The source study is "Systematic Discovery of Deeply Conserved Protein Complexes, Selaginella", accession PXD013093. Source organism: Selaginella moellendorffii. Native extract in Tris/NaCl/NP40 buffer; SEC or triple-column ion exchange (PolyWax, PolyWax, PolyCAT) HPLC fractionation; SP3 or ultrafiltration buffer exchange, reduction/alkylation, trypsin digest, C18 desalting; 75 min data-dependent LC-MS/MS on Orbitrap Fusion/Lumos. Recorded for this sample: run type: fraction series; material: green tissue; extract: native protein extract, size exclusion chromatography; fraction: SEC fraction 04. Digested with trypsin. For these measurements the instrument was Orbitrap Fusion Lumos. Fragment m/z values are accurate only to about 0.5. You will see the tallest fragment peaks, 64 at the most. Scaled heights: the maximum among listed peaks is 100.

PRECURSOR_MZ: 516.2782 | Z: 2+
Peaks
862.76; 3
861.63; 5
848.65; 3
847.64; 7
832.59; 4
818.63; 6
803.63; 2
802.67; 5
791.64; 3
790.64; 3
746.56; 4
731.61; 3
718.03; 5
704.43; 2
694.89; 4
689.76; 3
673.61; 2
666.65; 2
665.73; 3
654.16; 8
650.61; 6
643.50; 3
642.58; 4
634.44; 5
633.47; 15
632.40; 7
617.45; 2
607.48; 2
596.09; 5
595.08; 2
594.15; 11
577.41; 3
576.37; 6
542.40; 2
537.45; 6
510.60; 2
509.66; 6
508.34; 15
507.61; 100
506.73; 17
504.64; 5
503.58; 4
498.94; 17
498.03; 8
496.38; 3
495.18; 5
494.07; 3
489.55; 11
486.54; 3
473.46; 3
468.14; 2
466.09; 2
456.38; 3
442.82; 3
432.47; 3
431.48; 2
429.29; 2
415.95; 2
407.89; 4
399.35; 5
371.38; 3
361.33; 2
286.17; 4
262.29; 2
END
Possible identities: {"AVDLGGGSLSR": 0.98}
Precursor error: +1.1 ppm; Intensity explained: 40%; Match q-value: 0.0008; Measured neutral mass: 1030.542 Da
Ion assignments: 507.61 (prec-H2O 2+); 633.47 (y7); 576.37 (y6); 861.63 (y9); 399.35 (b4); 634.44 (y7 isotope); 286.17 (b3); 746.56 (y8); 862.76 (y9 isotope); 456.38 (b5); 577.41 (y6 isotope); 371.38 (a4); 262.29 (y2)